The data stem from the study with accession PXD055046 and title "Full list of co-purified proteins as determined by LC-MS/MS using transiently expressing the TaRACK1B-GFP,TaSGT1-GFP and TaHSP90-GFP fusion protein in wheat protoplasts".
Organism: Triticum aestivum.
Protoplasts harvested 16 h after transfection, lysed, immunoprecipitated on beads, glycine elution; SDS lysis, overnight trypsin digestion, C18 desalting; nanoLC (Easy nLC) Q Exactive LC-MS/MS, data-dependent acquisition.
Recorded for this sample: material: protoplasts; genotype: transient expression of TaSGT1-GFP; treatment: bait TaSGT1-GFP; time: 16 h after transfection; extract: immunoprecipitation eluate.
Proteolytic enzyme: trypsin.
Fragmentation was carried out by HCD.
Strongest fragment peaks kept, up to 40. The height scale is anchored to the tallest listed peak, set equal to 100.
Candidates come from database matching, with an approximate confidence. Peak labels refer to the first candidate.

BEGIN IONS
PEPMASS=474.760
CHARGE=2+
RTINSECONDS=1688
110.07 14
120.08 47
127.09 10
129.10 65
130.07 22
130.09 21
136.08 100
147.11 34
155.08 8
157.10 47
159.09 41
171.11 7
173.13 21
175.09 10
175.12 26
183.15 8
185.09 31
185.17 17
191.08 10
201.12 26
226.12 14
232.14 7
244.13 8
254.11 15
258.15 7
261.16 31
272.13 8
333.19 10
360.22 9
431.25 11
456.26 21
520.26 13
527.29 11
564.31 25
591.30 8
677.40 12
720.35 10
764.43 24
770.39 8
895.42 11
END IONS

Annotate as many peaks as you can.
147.11 y1 +K, 261.16 y2 +N, 360.22 y3 +V, 564.31 y5 +GF, 677.40 y6 +I, 764.43 y7 +S, 431.25 y8²⁺ +P, 185.09 b2 +SP, 272.13 b3 +S, 129.10 y1-H2O, 130.09 y1-NH3, 254.11 b3-H2O, 157.10 a2, 244.13 a3, 258.15 int SIG, 120.08 immonium F

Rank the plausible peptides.
SPSIGFVNK, 0.99